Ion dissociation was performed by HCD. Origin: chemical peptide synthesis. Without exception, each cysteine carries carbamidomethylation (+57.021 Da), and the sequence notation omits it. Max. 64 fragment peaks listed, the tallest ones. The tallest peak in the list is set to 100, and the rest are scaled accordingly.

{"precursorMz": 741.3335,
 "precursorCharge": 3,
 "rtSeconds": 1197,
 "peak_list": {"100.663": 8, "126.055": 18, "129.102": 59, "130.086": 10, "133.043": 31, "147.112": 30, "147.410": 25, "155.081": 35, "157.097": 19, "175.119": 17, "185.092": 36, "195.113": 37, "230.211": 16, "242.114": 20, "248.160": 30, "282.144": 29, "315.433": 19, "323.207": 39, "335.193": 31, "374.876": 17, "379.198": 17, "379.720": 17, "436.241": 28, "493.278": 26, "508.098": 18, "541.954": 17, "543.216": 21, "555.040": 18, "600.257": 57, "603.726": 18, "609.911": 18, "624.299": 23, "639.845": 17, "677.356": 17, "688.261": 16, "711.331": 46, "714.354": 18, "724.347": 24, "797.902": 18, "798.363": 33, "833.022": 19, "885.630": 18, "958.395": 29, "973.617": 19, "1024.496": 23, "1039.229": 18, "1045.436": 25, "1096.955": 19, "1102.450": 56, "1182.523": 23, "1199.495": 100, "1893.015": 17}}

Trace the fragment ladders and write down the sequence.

The 3+ precursor at m/z 741.3335 corresponds to a neutral mass of 2220.979 Da.

Stepping through the y ions from the C-terminus, beginning from water plus a proton (19.018):
y1 147.112: +128.094 = K
y2 248.160: +101.048 = T
y3 335.193: +87.033 = S
y4 436.241: +101.048 = T
y6 624.299: +188.058 = maybe G + M; order not shown
y7 711.331: +87.032 = S
y8 798.363: +87.032 = S
y9 958.395: +160.032 = C(+57.02)
y10 1045.436: +87.041 = S
y11 1102.450: +57.014 = G
y12 1199.495: +97.045 = P
The gap from the last y ion to the whole peptide (MH+) is 1022.49, which corresponds to a stretch of undetermined residues

b series, reading in from the N-terminus, initial value a proton (1.007):
b2 195.113: +194.106 = possibly P + P
b3 282.144: +87.031 = S
b4 379.198: +97.054 = P

Across the two ladders, b 379.198 to the complement of y 1199.495: 644.30 = a stretch of undetermined residues

Combined: (194.106 Da)SP(644.30 Da)PGSCSS(188.058 Da)TSTK. These steps give only the mass of each gap.

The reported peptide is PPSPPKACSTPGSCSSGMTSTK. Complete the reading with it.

194.106: PP, 194.106 by calculation
644.30: PKAC(+57.02)ST, 644.295 by calculation
188.058: GM, 188.062 by calculation
Peptide mass: 2220.981 Da (calculated).

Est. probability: 99%
Fragment assignments: 1199.495 is y12; 129.102 is y1-H2O; 600.257 is y12^2; 1102.450 is y11; 711.331 is y7; 323.207 is internal-PPK; 195.113 is b2; 185.092 is internal-PS; 155.081 is internal-PG; 798.363 is y8; 133.043 is C(cam) immonium; 335.193 is y3; 147.112 is y1; 248.160 is y2; 282.144 is b3; 958.395 is y9; 436.241 is y4; 1045.436 is y10; 624.299 is y6; 543.216 is y11-NH3^2; 242.114 is internal-PGS; 157.097 is internal-PS-CO; 379.198 is b4; 130.086 is y1-NH3